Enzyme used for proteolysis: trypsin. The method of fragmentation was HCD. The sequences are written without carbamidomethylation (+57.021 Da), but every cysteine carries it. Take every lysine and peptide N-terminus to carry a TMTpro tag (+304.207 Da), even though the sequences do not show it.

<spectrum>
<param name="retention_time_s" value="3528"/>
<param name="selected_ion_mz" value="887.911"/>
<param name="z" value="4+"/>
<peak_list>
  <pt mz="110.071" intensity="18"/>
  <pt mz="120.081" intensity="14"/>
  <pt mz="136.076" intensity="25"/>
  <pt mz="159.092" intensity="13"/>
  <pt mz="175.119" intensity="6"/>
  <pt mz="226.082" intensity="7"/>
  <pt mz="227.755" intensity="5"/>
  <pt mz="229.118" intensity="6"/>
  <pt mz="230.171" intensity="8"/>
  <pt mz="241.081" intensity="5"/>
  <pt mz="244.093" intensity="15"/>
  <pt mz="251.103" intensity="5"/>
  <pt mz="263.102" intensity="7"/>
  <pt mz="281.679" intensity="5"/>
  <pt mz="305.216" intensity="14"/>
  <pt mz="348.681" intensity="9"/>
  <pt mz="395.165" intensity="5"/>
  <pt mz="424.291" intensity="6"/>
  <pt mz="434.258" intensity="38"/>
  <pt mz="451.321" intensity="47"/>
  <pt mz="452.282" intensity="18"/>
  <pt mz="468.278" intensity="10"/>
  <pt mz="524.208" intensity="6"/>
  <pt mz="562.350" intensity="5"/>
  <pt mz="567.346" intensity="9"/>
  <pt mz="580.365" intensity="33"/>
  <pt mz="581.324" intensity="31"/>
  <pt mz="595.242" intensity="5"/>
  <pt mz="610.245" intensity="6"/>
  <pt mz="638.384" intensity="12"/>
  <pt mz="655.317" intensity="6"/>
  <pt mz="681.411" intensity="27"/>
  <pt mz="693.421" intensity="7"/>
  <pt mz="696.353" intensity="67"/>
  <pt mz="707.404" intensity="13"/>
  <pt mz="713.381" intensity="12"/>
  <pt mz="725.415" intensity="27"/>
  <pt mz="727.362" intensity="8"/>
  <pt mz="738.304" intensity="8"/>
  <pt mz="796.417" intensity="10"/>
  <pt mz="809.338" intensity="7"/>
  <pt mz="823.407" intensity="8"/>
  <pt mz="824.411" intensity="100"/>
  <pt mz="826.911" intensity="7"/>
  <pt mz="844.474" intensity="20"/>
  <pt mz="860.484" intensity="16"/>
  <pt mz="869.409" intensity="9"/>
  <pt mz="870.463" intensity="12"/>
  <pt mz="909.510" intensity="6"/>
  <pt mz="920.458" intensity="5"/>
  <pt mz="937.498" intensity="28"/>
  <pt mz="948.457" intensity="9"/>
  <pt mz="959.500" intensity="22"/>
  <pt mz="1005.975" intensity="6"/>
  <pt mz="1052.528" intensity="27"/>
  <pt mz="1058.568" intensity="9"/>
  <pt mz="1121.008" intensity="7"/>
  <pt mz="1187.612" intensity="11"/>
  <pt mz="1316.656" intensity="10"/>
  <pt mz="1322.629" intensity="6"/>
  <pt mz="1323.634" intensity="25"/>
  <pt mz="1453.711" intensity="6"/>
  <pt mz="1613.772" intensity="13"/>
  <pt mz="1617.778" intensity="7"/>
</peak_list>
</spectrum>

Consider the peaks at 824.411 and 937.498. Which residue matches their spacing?
Here the gap is 113.087, a match for leucine or isoleucine (L/I) with its residue mass of 113.084.

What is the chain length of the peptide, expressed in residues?
A total of 25 residues.

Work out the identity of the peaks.
451.321 → y1 +K
580.365 → y2 +E
681.411 → y3 +T
844.474 → y4 +Y
959.500 → y5 +D
1058.568 → y6 +V
1187.612 → y7 +E
1316.656 → y8 +E
1453.711 → y9 +H
727.362 → y9++
826.911 → y12++ +AGA
948.457 → y14++ +GW
1005.975 → y15++ +D
434.258 → b1 +E
581.324 → b2 +F
696.353 → b3 +D
824.411 → b4 +Q
937.498 → b5 +L
1052.528 → b6 +D
562.350 → y2-H2O
281.679 → y2-H2O++
920.458 → b5-NH3
796.417 → a4
229.118 → internal LD
244.093 → internal DQ
263.102 → internal FD
395.165 → internal GAHE
110.071 → immonium H
120.081 → immonium F
136.076 → immonium Y
159.092 → immonium W
305.216 → tag ion

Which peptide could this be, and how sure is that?
EFDQLDQENDDGWAGAHEEVDYTEK
Est. probability: 0.99

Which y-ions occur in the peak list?
y1, y2, y3, y4, y5, y6, y7, y8, y9, y12, y14 and y15.

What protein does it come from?
Protein PRRC2A (PRRC2A, P48634), residues 314 to 338.

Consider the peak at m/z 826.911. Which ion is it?
The ion y12++ gives the peak at m/z 826.911; it corresponds to the last 12 residues (AGAHEEVDYTEK), charge 2+.

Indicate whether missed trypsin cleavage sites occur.
No.